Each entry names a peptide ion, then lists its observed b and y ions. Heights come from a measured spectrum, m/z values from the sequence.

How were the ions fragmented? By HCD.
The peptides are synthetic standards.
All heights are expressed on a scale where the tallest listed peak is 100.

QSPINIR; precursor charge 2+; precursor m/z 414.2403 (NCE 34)
    175.119[32] [y1]
    216.098[9] [b2]
    288.203[11] [y2]
    306.695[23] [y5^2]
    402.246[49] [y3]
    515.330[35] [y4]
    612.383[100] [y5]
    699.415[10] [y6]

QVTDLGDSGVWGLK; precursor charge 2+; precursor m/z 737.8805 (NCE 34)
    147.113[100] [y1]
    228.134[13] [b2]
    260.197[6] [y2]
    317.218[42] [y3]
    329.182[7] [b3]
    873.395[13] [b9]
    1215.564[8] [b12]

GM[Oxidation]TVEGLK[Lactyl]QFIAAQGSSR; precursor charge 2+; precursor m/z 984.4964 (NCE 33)
    175.119[55] [y1]
    205.064[20] [b2]
    262.151[9] [y2]
    306.112[31] [b3]
    349.183[9] [y3]
    405.180[10] [b4]
    406.204[30] [y4]
    534.263[31] [y5]
    605.300[46] [y6]
    676.337[100] [y7]
    789.421[53] [y8]
    936.490[63] [y9]
    1064.548[88] [y10]
    1264.664[80] [y11]
    1377.749[27] [y12]
    1434.770[76] [y13]
    1563.812[59] [y14]
    1662.881[8] [y15]

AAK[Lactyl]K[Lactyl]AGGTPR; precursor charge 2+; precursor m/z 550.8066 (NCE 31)
    143.081[11] [b2]
    175.119[100] [y1]
    272.172[13] [y2]
    343.198[32] [b3]
    373.219[4] [y3]
    379.711[1] [y7^2]
    415.224[1] [b8^2]
    430.241[8] [y4]
    479.769[5] [y8^2]
    487.262[34] [y5]
    515.288[5] [y9^2]
    558.299[39] [y6]
    614.351[3] [b5]
    758.416[16] [y7]
    829.441[1] [b8]
    958.532[4] [y8]

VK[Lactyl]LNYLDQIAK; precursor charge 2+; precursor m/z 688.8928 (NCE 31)
    147.113[44] [y1]
    218.150[36] [y2]
    300.192[100] [b2]
    331.234[11] [y3]
    344.205[3] [y6^2]
    402.237[33] [b6^2]
    413.276[15] [b3]
    425.737[1] [y7^2]
    459.293[9] [y4]
    527.319[5] [b4]
    574.320[16] [y5]
    580.322[1] [b9^2]
    687.404[16] [y6]
    690.382[6] [b5]
    850.467[18] [y7]
    964.510[40] [y8]
    1046.552[8] [b8]
    1077.594[84] [y9]
    1159.636[1] [b9]
    1277.710[7] [y10]

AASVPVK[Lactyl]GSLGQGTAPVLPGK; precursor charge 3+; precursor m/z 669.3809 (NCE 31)
    143.081[11] [b2]
    147.113[20] [y1]
    204.134[8] [y2]
    230.114[34] [b3]
    301.187[100] [y3]
    305.700[8] [y6^2]
    329.182[16] [b4]
    341.218[3] [y7^2]
    363.213[2] [b7^2]
    414.271[28] [y4]
    426.235[8] [b5]
    484.282[2] [y10^2]
    512.793[1] [y11^2]
    513.340[1] [y5]
    520.293[1] [b11^2]
    569.335[1] [y12^2]
    610.392[33] [y6]
    612.833[1] [b13^2]
    681.429[7] [y7]
    725.419[3] [b7]
    747.402[1] [b16^2]
    782.477[4] [y8]
    839.480[24] [y17^2]
    839.499[24] [y9]
    853.478[1] [b18^2]
    869.473[2] [b9]
    932.531[1] [y19^2]
    967.557[1] [y10]
    1024.579[3] [y11]
    1039.578[1] [b11]
    1167.637[2] [b12]
    1224.695[1] [y13]
    1281.716[1] [y14]
    1325.706[1] [b14]
    1396.743[1] [b15]

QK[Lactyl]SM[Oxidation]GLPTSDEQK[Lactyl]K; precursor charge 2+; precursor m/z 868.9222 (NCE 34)
    147.113[5] [y1]
    329.182[19] [b2]
    347.229[16] [y2]
    416.214[6] [b3]
    475.287[6] [y3]
    502.748[2] [y8^2]
    563.249[1] [b4]
    604.330[9] [y4]
    620.271[1] [b5]
    719.357[5] [y5]
    733.355[3] [b6]
    806.389[11] [y6]
    830.408[1] [b7]
    907.437[7] [y7]
    1004.490[100] [y8]
    1117.573[5] [y9]
    1174.595[12] [y10]
    1321.630[3] [y11]
    1390.615[1] [b12]
    1408.662[7] [y12]

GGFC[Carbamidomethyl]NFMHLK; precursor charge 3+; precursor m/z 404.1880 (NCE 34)
    115.050[35] [b2]
    147.113[100] [y1]
    260.197[47] [y2]
    262.119[23] [b3]
    397.256[94] [y3]
    422.149[59] [b4]
    475.223[16] [y7^2]
    528.296[71] [y4]
    675.365[66] [y5]
    789.408[37] [y6]
    949.438[12] [y7]

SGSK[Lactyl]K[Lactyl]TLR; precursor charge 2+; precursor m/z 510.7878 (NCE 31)
    145.061[31] [b2]
    175.119[47] [y1]
    232.093[10] [b3]
    288.203[18] [y2]
    295.187[2] [y4^2]
    389.251[59] [y3]
    395.245[43] [y5^2]
    432.209[6] [b4]
    438.761[26] [y6^2]
    467.272[8] [y7^2]
    589.367[100] [y4]
    632.325[3] [b5]
    789.483[33] [y5]
    846.457[1] [b7]
    876.515[28] [y6]
    933.536[6] [y7]

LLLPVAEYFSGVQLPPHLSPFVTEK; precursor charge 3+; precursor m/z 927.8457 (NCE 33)
    147.113[8] [y1]
    227.175[60] [b2]
    276.155[3] [y2]
    340.259[3] [b3]
    377.203[13] [y3]
    476.271[4] [y4]
    529.287[5] [y9^2]
    577.814[7] [y10^2]
    626.340[28] [y11^2]
    720.393[16] [y6]
    807.425[12] [y7]
    824.956[3] [y15^2]
    868.473[4] [y16^2]
    920.509[11] [y8]
    942.007[6] [y17^2]
    1023.538[3] [y18^2]
    1057.568[17] [y9]
    1088.060[4] [y19^2]
    1123.578[11] [y20^2]
    1154.620[13] [y10]
    1221.639[5] [y22^2]
    1251.673[100] [y11]
    1253.691[9] [b23^2]
    1334.723[9] [y24^2]
    1364.757[10] [y12]
    1492.816[4] [y13]
    1648.906[5] [y15]
    1735.938[5] [y16]
    1883.006[3] [y17]

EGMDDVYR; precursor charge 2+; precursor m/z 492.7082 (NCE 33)
    175.119[100] [y1]
    187.071[3] [b2]
    318.112[5] [b3]
    338.182[2] [y2]
    433.139[22] [b4]
    437.251[3] [y3]

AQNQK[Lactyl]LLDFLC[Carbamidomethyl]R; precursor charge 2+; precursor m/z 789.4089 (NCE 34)
    175.119[100] [y1]
    200.103[34] [b2]
    314.146[8] [b3]
    442.204[9] [b4]
    642.321[8] [b5]

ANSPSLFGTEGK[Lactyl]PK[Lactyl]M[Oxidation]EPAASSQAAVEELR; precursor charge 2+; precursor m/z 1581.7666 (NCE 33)
    175.119[39] [y1]
    546.288[26] [y4]
    645.357[28] [y5]
    1089.553[47] [y10]
    1261.606[26] [b12]
    1328.680[100] [y13]
    1901.927[51] [y17]

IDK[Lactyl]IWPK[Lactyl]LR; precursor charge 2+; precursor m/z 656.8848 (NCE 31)
    175.119[28] [y1]
    229.118[12] [b2]
    288.203[3] [y2]
    386.229[6] [y5^2]
    429.234[69] [b3]
    488.319[2] [y3]
    542.318[6] [b4]
    585.372[73] [y4]
    600.343[3] [y8^2]
    728.398[5] [b5]
    771.451[100] [y5]
    825.451[4] [b6]
    884.535[37] [y6]
    1025.567[2] [b7]
    1084.651[5] [y7]
    1199.678[11] [y8]